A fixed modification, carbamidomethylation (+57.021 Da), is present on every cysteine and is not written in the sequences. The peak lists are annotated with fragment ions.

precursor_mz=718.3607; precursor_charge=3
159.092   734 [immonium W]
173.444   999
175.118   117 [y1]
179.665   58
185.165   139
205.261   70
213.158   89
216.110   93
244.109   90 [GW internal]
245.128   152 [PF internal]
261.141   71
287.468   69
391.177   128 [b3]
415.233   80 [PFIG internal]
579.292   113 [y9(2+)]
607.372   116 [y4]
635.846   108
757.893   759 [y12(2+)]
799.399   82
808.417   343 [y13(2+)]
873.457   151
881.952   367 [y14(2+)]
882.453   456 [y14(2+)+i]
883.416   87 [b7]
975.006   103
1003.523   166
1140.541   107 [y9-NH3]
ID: FGWFTPFIGYSQDYLRR
Match confidence: very strong
Modified residues: none | Chemical formula: C105H141N25O25 | Monoisotopic mass: 2152.0530 Da | Precursor error: +3.4 ppm | Cleavages seen: 7 of 16 | Protein's organism: Fusobacterium nucleatum | Observed mass: 2152.060 Da

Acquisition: The sample is from Fusobacterium nucleatum subsp. nucleatum ATCC 23726. Sample details: strain: ATCC 23726. Digestion enzyme: trypsin. MS/MS on Orbitrap Fusion, fragmentation by HCD.